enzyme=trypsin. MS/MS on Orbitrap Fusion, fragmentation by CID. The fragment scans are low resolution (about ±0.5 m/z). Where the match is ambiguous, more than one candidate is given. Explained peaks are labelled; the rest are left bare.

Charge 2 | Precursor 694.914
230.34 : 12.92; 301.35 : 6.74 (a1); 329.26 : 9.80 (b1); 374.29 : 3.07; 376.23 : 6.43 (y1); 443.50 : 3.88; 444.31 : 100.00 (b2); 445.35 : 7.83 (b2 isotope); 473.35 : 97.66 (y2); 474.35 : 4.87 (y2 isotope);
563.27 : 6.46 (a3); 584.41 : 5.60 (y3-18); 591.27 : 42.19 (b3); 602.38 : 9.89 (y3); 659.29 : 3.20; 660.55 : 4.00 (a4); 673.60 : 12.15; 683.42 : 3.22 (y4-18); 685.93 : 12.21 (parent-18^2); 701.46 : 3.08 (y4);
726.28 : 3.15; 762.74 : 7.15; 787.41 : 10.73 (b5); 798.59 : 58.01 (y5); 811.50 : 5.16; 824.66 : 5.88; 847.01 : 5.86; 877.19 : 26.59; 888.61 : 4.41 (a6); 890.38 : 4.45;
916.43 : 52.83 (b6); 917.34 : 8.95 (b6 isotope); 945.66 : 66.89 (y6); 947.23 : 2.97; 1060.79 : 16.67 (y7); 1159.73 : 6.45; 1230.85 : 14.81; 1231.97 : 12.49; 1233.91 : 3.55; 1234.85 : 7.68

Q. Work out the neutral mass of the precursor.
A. The m/z less the proton mass (1.00728), all multiplied by 2, is 1387.813 Da.

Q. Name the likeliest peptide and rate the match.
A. (+229.16)-VDFPVEPK(+229.16)
Estimated confidence: very high

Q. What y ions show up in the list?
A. y1, y2, y3, y4, y5, y6 and y7.

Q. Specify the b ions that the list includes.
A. b1, b2, b3, b5 and b6.

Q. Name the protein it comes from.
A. Aladin (PAPYR_3242, A0ABQ8UN41), residues 55 to 62.

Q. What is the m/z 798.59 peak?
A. Assignment for m/z 798.59: y5, i.e. the last 5 residues (PVEPK), charge 1+.